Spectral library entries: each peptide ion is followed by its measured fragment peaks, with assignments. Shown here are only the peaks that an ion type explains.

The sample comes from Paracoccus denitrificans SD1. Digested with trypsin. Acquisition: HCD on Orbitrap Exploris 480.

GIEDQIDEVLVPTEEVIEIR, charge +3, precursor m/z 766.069
[
(171.11,16) = b(2)
(175.12,7) = y(1)
(181.10,2) = internal-PT-H2O
(199.11,8) = internal-PT
(244.09,3) = internal-DQ
(245.08,4) = internal-ED
(288.20,13) = y(2)
(310.14,5) = internal-PTE-H2O
(328.15,3) = internal-PTE
(344.15,4) = internal-DEV
(417.25,5) = y(3)
(486.22,3) = internal-IEDQ
(530.33,12) = y(4)
(543.30,44) = y(9)++
(592.83,5) = y(10)++
(629.40,10) = y(5)
(656.33,5) = b(6)
(758.44,13) = y(6)
(771.35,3) = b(7)
(882.38,2) = b(8)-H2O
(887.49,16) = y(7)
(900.39,9) = b(8)
(981.45,5) = b(9)-H2O
(988.53,21) = y(8)
(999.46,21) = b(9)
(1067.57,9) = y(9)-H2O
(1085.58,100) = y(9)
(1094.54,2) = b(10)-H2O
(1095.54,3) = b(10)-H2O isotope
(1112.55,10) = b(10)
(1184.65,7) = y(10)
(1297.74,3) = y(11)
]
How sure: very high

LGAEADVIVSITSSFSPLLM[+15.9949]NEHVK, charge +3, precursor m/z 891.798
[
(201.09,18) = internal-AE
(213.16,10) = internal-VI
(242.15,30) = b(3)
(246.18,7) = y(2)
(258.11,18) = internal-GAE
(282.18,10) = internal-IVS-H2O
(286.14,11) = internal-ADV
(300.19,8) = internal-IVS
(302.17,8) = internal-SIT
(328.19,14) = internal-DVI
(329.15,17) = internal-GAEA
(343.20,10) = a(4)
(371.19,22) = b(4)
(383.24,15) = y(3)
(399.22,11) = internal-ADVI
(442.23,11) = b(5)
(516.79,8) = y(9)-CH4SO++
(539.24,13) = b(6)-H2O
(548.79,36) = y(9)++
(557.26,24) = b(6)
(592.31,14) = y(10)++
(626.32,13) = y(5)
(628.33,11) = a(7)
(638.31,9) = b(7)-H2O
(656.32,43) = b(7)
(709.36,12) = y(12)++
(769.41,26) = b(8)
(773.36,24) = y(6)
(803.40,12) = y(14)++
(868.48,20) = b(9)
(886.45,22) = y(7)
(903.46,13) = y(16)++
(937.50,16) = b(10)-H2O
(952.99,12) = y(17)++
(953.49,16) = y(17)++ isotope
(955.50,8) = b(10)
(999.53,9) = y(8)
(1009.54,14) = y(18)++
(1032.58,32) = y(9)-CH4SO
(1096.58,100) = y(9)
(1119.61,15) = y(10)-CH4SO
(1183.61,56) = y(10)
(1330.68,24) = y(11)
(1353.71,8) = y(12)-CH4SO
(1417.72,22) = y(12)
(1440.75,8) = y(13)-CH4SO
(1504.74,27) = y(13)
(1541.79,12) = y(14)-CH4SO
(1605.79,33) = y(14)
(1805.90,18) = y(16)
]
How sure: very high